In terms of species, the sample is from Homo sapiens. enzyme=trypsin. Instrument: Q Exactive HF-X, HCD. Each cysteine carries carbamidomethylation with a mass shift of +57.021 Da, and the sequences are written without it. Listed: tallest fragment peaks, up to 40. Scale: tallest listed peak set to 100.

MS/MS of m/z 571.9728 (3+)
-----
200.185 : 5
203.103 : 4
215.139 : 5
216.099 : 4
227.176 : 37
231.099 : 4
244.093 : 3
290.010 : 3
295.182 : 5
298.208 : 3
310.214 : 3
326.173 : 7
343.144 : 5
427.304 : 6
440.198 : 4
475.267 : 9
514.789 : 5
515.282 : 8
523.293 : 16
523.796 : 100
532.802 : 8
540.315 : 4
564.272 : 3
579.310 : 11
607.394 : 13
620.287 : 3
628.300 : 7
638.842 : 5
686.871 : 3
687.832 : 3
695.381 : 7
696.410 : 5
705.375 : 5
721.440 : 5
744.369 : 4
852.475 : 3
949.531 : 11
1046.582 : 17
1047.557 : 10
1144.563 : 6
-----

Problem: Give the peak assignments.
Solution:
295.182	y2 +NR(+6.02)
427.304	y3 +K(+4.03)
705.375	y5 +PT(+79.97)
1144.563	y9
687.832	y11^2 +TE
744.369	y12^2 +L
227.176	b2 +IL
607.394	y5-98
721.440	y6-98
852.475	y7-98
949.531	y8-98
475.267	y8-98^2
1046.582	y9-98
523.796	y9-98^2
564.272	y9-17^2
628.300	y10-18^2
638.842	y11-98^2
695.381	y12-98^2
203.103	internal TE-28
215.139	internal LT
231.099	internal TE
343.144	internal PMN
440.198	internal PPMN

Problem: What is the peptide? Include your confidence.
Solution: ILLTEPPMNPT(+79.97)K(+4.03)NR(+6.02) [99%]